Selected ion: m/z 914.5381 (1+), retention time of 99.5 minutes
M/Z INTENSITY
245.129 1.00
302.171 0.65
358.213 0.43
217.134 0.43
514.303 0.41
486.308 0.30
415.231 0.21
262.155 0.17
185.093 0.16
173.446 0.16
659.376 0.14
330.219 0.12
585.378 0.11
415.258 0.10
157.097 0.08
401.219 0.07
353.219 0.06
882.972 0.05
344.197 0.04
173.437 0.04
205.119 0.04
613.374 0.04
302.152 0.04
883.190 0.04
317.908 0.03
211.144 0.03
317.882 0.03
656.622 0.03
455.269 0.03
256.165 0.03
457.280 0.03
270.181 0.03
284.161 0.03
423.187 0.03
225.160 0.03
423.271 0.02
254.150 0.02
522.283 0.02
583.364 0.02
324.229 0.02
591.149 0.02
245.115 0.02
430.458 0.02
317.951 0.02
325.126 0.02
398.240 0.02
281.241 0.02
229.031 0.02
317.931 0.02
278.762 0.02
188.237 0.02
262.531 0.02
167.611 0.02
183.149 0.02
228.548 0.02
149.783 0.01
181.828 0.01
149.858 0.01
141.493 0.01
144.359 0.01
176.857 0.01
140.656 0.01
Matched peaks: {"205.119": "y2 +SV", "302.171": "y3 +P", "415.258": "y4 +L", "659.376": "y6 +PF", "157.097": "b2 +GV", "256.165": "b3 +V", "353.219": "b4 +P", "613.374": "b6 +FL", "284.161": "y3-H2O", "585.378": "a6", "344.197": "VPF internal", "358.213": "PFL internal", "455.269": "PFLP internal", "457.280": "VPFL internal"}
Putative IDs:
1. GVVPFLPSV | 99%
Molecular formula: C45H71N9O11 | Theoretical neutral mass: 913.5273 Da | Precursor mass error: +3.8 ppm | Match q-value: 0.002 | Order not fixed by the main ion series: G1-V2, S8-V9

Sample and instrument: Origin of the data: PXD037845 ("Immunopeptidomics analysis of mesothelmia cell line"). Derived from Homo sapiens. The spectra come from peptides that were not subjected to protease digestion. Analysis was carried out on Orbitrap Fusion.